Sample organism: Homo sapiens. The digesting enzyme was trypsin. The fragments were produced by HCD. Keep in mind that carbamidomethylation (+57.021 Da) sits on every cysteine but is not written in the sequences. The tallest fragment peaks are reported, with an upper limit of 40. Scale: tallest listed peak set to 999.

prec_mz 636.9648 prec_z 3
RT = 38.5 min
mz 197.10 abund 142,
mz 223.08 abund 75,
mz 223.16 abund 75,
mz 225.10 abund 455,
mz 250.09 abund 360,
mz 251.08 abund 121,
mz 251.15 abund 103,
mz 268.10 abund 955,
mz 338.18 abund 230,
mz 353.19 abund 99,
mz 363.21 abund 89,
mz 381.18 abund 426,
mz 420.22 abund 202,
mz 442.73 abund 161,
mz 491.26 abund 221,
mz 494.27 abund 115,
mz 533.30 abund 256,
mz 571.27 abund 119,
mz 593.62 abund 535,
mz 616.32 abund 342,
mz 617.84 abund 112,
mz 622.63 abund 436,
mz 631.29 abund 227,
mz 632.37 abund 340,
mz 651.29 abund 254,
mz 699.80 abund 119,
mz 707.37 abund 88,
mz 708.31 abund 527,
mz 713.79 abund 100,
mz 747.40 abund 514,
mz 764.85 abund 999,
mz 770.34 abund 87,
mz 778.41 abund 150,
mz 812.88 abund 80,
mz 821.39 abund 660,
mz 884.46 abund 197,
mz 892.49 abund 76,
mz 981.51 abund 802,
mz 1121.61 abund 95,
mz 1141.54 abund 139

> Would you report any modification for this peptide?
Yes, it is modified: carbamylation on the N-terminus.

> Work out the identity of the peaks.
223.16 is internal HL-CO, 250.09 is b2-H2O, 251.15 is internal HL, 268.10 is b2, 353.19 is a3, 381.18 is b3, 420.22 is y4, 442.73 is y8++, 491.26 is y9++, 494.27 is b4, 533.30 is y5, 571.27 is y10++, 593.62 is y15+++, 631.29 is parent-NH3+++, 632.37 is y6, 651.29 is y11++, 699.80 is y12-NH3++, 708.31 is y12++, 747.40 is y7, 764.85 is y13++, 812.88 is y14-NH3++, 821.39 is y14++, 884.46 is y8, 981.51 is y9, 1141.54 is y10

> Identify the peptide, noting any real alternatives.
(+43.01)-SHLLNCCPHDVLSGTR [0.99]